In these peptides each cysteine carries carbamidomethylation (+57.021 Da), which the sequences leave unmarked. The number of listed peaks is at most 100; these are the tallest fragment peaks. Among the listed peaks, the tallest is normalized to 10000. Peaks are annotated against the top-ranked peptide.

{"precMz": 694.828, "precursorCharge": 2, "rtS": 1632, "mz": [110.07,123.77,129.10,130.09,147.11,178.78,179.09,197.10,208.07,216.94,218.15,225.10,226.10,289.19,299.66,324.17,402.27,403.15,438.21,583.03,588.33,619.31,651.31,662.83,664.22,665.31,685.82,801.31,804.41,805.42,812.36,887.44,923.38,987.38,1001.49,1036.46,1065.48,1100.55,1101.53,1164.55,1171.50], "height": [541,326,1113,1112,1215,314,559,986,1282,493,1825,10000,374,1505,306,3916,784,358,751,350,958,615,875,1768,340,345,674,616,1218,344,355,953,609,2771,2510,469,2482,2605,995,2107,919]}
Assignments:
* 147.11 = y1+ +K
* 218.15 = y2+ +A
* 289.19 = y3+ +A
* 402.27 = y4+ +I
* 588.33 = y6+ +GE
* 804.41 = y8+ +TD
* 1065.48 = y10+ +NM(+15.99)
* 1164.55 = y11+ +V
* 651.31 = y12++ +H
* 225.10 = b2+ +SH
* 324.17 = b3+ +V
* 438.21 = b4+ +N
* 987.38 = b9+
* 1171.50 = b11+ +IA
* 129.10 = y1-H2O+
* 130.09 = y1-NH3+
* 887.44 = y9-CH4SO+
* 1001.49 = y10-CH4SO+
* 1100.55 = y11-CH4SO+
* 619.31 = y12-CH4SO++
* 923.38 = b9-CH4SO+
* 197.10 = a2+
* 662.83 = parent-CH4SO++
* 685.82 = parent-H2O++
* 110.07 = immonium H
First choice: SHVNM(+15.99)TDGEIAAK
Est. probability: 99%
Modifications: oxidation on M5; Matched intensity: 85%; Measured neutral mass: 1387.641 Da; Stretches of unproven order: T6-D7, G8-E9

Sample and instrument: The sample originates from Segatella baroniae B14. Proteins were cut into peptides with trypsin. These are HCD spectra acquired on Q Exactive HF.